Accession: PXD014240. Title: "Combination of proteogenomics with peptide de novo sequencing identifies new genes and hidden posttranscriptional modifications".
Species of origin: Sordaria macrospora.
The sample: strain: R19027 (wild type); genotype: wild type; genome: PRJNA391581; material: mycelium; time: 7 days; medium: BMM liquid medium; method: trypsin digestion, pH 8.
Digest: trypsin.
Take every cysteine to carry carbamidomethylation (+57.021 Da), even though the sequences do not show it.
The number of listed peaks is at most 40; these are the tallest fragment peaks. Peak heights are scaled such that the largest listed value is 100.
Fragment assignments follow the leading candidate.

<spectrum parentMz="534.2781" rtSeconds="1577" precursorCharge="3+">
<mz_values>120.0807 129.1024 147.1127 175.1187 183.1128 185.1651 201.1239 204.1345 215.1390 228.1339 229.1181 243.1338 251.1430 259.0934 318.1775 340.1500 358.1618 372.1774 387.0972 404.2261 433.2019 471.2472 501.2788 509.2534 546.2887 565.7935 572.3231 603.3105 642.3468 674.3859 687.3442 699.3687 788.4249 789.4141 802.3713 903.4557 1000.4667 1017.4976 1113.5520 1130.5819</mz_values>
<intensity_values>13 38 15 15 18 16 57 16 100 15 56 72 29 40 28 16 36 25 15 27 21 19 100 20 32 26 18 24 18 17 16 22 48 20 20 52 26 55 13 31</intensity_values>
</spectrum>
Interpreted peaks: 215.1390 is a2; 243.1338 is b2; 201.1239 is internal-EV-CO; 229.1181 is internal-EV; 1017.4976 is y9; 903.4557 is y8; 259.0934 is internal-EE; 129.1024 is y1-H2O; 358.1618 is internal-EEV; 546.2887 is y5; 1130.5819 is y10; 318.1775 is y3; 1000.4667 is y9-NH3; 565.7935 is y10++; 372.1774 is b3; 433.2019 is y4; 789.4141 is y7; 509.2534 is y9++; 471.2472 is b4; 674.3859 is y6; 204.1345 is y2; 340.1500 is internal-EEV-H2O; 228.1339 is internal-LN; 147.1127 is y1; 1113.5520 is y10-NH3
Possible peptides:
* IEEVLNNN(+0.98)KLDNGK, probability 60%
* IEEVLNN(+0.98)NKLDNGK, probability 35%
The site of the modification is ambiguous.
Protein match: HPt domain-containing protein (SMACR_06235, A0A8S8ZMH7)
Location: 60-73
Neutral mass: 1599.812 Da